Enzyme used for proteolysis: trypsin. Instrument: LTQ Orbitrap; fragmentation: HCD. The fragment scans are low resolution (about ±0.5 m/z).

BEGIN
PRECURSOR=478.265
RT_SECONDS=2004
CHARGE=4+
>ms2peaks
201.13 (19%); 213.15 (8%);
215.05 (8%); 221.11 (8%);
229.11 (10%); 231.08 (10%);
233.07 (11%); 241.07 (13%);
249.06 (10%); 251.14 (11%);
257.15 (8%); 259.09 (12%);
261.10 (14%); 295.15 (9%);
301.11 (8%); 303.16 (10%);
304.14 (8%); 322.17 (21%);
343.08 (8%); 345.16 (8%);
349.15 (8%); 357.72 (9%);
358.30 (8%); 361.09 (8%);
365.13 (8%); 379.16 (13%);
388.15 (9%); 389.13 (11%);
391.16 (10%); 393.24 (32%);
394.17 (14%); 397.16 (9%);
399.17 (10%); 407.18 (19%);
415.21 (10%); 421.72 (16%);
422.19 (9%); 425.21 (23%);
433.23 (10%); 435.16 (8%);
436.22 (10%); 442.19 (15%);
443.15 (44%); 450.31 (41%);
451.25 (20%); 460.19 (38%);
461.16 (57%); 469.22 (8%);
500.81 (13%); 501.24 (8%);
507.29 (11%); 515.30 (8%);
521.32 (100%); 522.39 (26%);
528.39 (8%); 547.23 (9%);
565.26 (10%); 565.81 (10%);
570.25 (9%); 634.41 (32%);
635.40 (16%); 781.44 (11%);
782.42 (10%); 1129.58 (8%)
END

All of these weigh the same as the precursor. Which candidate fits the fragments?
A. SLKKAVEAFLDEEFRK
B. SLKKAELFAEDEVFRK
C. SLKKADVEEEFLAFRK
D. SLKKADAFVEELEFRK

Answer: C

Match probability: 99%
Marked peaks: b2 201.13 | b4²⁺ 229.11 | a3 301.11 | y2 303.16 | b6²⁺ 322.17 | y3-NH3 433.23 | b8²⁺ 436.22 | y3 450.31 | b9²⁺ 500.81 | y4 521.32 | y4+i 522.39 | b5 528.39 | b10²⁺ 565.26 | y5 634.41 | y5+i 635.40 | y6 781.44 | b10 1129.58